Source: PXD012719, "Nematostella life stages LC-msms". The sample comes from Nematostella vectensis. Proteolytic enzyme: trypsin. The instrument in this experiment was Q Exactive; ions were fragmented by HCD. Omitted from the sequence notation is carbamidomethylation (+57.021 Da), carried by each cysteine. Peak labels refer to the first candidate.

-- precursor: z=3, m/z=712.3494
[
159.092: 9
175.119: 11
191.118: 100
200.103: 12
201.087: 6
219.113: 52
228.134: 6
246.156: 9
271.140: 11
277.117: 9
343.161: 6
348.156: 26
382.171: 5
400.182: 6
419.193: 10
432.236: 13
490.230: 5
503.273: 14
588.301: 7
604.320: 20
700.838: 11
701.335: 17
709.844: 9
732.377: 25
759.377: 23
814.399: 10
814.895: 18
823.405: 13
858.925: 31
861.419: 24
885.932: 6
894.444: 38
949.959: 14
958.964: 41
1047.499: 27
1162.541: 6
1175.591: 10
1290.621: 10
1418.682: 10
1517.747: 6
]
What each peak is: 175.12 y1 +R, 246.16 y2 +A, 432.24 y3 +W, 503.27 y4 +A, 604.32 y5 +T, 732.38 y6 +Q, 861.42 y7 +E, 1047.50 y8 +W, 1175.59 y9 +K, 588.30 y9²⁺, 1290.62 y10 +D, 1418.68 y11 +Q, 709.84 y11²⁺, 1517.75 y12 +V, 759.38 y12²⁺, 823.41 y13²⁺ +Q, 858.93 y14²⁺ +A, 894.44 y15²⁺ +A, 958.96 y16²⁺ +E, 219.11 b2 +AF, 348.16 b3 +E, 419.19 b4 +A, 490.23 b5 +A, 700.84 y11-H2O²⁺, 701.34 y11-NH3²⁺, 814.40 y13-H2O²⁺, 814.90 y13-NH3²⁺, 885.93 y15-NH3²⁺, 949.96 y16-H2O²⁺, 191.12 a2, 200.10 int(AQ), 201.09 int(EA), 228.13 int(QV), 271.14 int(AAQ), 277.12 int(FE), 343.16 int(VQD), 400.18 int(EAAQ), 159.09 immonium W
Proposed peptide: AFEAAQVQDKWEQTAWAR
Est. probability: 0.99
Lower-ranked matches: none in contention
Modifications: none; From protein: Large ribosomal subunit protein eL14 (NEMVEDRAFT_v1g244001, A7SAM6); Species: Nematostella vectensis; Measured neutral mass: 2134.026 Da; Stretches of unproven order: A1-F2